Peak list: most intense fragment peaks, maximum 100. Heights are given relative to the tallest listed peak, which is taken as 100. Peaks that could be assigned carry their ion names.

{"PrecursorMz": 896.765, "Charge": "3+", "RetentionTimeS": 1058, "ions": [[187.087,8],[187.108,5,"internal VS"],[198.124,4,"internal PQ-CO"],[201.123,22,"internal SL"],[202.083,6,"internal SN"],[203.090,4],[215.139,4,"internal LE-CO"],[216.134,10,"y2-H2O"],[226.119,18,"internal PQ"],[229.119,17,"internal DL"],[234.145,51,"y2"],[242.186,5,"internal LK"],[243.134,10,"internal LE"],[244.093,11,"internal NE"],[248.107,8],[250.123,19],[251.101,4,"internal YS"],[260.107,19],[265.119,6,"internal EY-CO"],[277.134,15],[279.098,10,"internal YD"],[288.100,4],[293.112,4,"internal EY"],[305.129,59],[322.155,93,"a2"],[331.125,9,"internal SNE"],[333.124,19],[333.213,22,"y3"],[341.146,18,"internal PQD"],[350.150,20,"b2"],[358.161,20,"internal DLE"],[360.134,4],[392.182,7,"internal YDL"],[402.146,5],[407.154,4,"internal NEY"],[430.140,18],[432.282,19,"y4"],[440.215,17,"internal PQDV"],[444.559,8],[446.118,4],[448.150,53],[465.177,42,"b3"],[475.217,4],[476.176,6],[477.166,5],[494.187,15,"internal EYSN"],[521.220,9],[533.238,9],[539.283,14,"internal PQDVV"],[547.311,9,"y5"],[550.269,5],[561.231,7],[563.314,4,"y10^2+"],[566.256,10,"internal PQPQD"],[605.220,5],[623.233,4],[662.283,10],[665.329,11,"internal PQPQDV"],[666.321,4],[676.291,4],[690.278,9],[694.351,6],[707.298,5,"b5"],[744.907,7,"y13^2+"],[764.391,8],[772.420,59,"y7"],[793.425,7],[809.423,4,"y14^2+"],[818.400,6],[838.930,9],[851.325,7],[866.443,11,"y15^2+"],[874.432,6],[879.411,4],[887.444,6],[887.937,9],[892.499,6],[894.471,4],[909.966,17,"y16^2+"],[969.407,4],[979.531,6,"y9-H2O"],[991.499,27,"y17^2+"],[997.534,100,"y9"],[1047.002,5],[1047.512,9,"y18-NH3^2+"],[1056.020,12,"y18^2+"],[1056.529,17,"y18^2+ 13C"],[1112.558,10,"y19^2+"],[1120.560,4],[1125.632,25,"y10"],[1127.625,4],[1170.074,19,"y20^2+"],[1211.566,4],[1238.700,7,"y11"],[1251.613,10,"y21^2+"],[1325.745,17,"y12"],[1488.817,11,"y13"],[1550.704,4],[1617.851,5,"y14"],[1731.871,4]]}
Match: WYDLEYSNEYSLKPQPQDVVSK, probability 99%
Modified residues: none | Elemental formula: C123H178N28O40 | Cleavages seen: 18 of 21 | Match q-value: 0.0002 | Protein: CCAAT/enhancer-binding protein zeta (CEBPZ, Q03701)

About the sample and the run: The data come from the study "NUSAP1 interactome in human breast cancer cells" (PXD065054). The sample originates from Homo sapiens. Experimental condition: strain: MDA-MB-231; material: cell lysate; genotype: stable Flag-NUSAP1 expression; health: triple-negative breast cancer; treatment: MG132; dose: 10 µM; time: 6 h; extract: anti-Flag immunoprecipitation. Proteolysis: trypsin. Fragment spectra were generated by HCD and measured on Q Exactive HF.